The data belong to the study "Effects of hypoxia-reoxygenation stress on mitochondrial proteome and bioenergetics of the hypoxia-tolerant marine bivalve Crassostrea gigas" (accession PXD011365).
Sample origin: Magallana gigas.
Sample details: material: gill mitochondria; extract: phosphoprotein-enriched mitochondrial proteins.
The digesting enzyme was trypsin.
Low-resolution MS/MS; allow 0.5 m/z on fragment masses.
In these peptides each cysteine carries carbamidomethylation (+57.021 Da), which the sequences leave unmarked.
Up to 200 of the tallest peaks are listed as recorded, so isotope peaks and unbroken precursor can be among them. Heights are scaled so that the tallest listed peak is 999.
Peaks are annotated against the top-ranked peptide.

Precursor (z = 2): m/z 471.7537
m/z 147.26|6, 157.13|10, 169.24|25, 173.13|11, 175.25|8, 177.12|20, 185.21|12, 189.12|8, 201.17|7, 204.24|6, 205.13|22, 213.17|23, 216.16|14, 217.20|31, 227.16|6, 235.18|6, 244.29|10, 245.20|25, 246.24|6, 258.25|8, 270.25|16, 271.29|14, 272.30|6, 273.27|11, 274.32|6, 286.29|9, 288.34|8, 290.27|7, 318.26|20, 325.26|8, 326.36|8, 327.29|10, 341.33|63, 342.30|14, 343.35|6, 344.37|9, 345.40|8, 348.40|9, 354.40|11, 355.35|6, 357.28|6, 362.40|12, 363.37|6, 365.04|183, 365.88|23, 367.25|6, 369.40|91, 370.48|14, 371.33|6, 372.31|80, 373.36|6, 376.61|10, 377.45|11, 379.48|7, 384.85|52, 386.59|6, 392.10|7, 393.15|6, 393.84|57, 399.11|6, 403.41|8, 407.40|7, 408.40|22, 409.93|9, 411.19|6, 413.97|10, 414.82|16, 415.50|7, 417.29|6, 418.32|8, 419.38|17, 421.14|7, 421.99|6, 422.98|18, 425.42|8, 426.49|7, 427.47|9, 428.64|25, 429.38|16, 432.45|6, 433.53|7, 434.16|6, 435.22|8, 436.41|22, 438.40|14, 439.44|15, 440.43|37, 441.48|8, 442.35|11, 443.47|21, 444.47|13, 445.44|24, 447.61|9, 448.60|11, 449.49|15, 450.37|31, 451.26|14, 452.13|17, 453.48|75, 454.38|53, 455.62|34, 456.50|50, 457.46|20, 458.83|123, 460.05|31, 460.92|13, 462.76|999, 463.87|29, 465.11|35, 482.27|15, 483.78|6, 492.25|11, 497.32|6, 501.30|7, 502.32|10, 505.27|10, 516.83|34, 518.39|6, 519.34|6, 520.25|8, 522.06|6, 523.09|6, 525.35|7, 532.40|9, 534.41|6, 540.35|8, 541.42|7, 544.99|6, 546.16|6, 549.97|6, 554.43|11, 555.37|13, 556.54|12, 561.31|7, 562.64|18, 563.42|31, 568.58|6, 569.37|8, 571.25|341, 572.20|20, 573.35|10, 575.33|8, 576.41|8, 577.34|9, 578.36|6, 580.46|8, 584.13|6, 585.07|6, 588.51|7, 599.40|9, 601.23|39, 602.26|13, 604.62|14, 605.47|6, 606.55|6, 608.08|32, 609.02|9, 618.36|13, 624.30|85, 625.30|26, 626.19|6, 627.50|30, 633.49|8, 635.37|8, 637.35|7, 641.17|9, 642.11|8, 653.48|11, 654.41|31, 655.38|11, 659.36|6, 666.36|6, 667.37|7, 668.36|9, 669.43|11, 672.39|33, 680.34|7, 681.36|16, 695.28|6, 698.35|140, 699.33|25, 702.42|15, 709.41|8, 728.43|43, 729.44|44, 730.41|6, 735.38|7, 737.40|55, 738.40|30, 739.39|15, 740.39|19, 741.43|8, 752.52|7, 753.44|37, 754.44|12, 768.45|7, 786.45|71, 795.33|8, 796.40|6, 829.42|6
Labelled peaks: {"372.31": "y3", "786.45": "y7", "369.40": "b3", "571.25": "b5", "654.41": "y6-NH3", "341.33": "a3", "462.76": "precursor-H2O++", "370.48": "b3 iso1", "373.36": "y3 iso1", "572.20": "b5 iso1", "655.38": "y6-NH3 iso1"}
Possible sequences:
- RDPDSPKK: unlikely
- GVNTPALDR: unlikely
Different peptides fit this precursor.
Neutral mass: 941.493 Da